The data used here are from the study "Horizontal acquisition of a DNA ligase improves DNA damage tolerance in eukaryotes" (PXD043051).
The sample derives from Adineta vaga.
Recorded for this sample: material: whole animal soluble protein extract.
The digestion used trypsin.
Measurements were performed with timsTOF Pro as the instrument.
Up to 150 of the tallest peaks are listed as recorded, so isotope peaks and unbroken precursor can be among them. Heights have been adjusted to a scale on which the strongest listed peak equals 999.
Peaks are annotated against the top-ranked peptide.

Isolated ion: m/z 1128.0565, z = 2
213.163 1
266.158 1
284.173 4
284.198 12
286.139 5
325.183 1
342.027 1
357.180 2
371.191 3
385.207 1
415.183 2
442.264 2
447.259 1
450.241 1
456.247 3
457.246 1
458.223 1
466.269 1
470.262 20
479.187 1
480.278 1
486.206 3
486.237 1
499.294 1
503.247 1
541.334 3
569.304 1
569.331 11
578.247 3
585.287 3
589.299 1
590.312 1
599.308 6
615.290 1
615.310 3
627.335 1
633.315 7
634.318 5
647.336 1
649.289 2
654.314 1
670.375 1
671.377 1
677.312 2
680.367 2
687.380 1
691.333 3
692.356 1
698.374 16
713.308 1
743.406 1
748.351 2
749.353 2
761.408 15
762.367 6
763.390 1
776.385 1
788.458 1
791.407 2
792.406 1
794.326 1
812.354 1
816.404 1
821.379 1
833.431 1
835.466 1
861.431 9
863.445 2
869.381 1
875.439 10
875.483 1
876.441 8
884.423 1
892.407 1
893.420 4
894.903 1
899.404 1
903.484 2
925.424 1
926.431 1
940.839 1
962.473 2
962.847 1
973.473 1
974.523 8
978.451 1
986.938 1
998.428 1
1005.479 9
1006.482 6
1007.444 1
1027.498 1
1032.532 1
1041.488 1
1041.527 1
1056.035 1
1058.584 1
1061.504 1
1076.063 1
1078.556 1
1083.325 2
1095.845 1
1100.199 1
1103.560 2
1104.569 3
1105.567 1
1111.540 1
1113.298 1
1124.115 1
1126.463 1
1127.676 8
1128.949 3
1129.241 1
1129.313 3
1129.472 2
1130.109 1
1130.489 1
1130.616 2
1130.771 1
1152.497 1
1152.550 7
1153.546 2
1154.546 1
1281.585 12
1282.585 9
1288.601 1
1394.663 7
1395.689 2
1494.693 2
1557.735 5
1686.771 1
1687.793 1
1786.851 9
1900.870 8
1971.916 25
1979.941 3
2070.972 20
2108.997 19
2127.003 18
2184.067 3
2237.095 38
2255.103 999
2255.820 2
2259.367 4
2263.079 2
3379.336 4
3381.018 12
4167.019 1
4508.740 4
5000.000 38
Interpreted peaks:
m/z 284.173: y2
m/z 633.315: y4
m/z 761.408: y5
m/z 1005.479: y7
m/z 1152.550: y8
m/z 1281.585: y9
m/z 1394.663: y10
m/z 1557.735: y11
m/z 1686.771: y12
m/z 1900.870: y14
m/z 2070.972: y16
m/z 2184.067: y17
m/z 284.198: b3
m/z 470.262: b5
m/z 569.331: b6
m/z 698.374: b7
m/z 861.431: b8
m/z 974.523: b9
m/z 1103.560: b10
m/z 1494.693: b13
m/z 893.420: b15++
m/z 1971.916: b16
m/z 2108.997: b17
m/z 1027.498: y16-NH3++
m/z 680.367: b7-H2O
m/z 884.423: b15-H2O++
m/z 442.264: a5
m/z 541.334: a6
m/z 670.375: a7
m/z 2255.103: precursor
m/z 634.318: y4 isotope
m/z 1006.482: y7 isotope
m/z 1104.569: b10 isotope
m/z 1105.567: b10 2nd isotope
m/z 1153.546: y8 isotope
m/z 1154.546: y8 2nd isotope
m/z 1282.585: y9 isotope
Top hit: AIVADVEYLEFEDKYWHK (90%)
Mods: none
Molecular formula: C107H151N23O31
Error: +1.7 ppm
Cleavages seen: 16 of 17
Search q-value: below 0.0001
Order not fixed by the main ion series: E12-D13